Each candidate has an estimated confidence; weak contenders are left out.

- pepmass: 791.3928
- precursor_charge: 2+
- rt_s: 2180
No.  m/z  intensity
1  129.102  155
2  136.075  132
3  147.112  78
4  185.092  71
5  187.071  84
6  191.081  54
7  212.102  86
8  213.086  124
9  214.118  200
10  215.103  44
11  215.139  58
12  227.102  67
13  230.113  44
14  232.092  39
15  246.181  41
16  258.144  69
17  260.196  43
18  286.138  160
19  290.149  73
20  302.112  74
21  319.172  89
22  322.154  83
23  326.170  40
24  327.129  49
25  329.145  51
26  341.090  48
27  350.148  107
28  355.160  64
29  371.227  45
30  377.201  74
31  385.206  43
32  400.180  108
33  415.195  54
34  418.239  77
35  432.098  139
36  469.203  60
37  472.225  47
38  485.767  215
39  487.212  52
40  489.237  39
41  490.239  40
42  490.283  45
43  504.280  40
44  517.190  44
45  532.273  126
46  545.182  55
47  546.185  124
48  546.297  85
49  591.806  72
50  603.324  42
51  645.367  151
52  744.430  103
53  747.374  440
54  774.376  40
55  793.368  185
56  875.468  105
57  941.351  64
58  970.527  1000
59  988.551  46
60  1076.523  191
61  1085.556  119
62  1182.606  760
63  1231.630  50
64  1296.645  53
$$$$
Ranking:
  ADVNPDPEVVQVGSR, 99%
Mods: none
Elemental formula: C66H108N20O25
Calculated monoisotopic mass: 1580.7794 Da
Explained intensity: 54%
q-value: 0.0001
Cleavage: one end was not made by the enzyme
Peaks accounted for:
| m/z | ion |
|---|---|
| 185.092 | int PD-28 |
| 187.071 | b2 |
| 212.102 | int NP |
| 213.086 | int PD |
| 214.118 | int VN |
| 215.103 | int DV |
| 227.102 | int PE |
| 258.144 | a3 |
| 286.138 | b3 |
| 319.172 | y3 |
| 326.170 | int PEV |
| 327.129 | int NPD |
| 329.145 | int DVN |
| 400.180 | b4 |
| 418.239 | y4 |
| 485.767 | y9(2+) |
| 546.297 | y5 |
| 591.806 | y11(2+) |
| 645.367 | y6 |
| 744.430 | y7 |
| 970.527 | y9 |
| 1085.556 | y10 |
| 1182.606 | y11 |
| 1296.645 | y12 |

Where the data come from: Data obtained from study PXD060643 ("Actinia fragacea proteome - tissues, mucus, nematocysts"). Species sampled: Actinia fragacea. Conditions of this sample: extract: SDT buffer protein extract, trypsin digest. The proteins underwent trypsin digestion. Instrument = Q Exactive HF; fragmentation = HCD.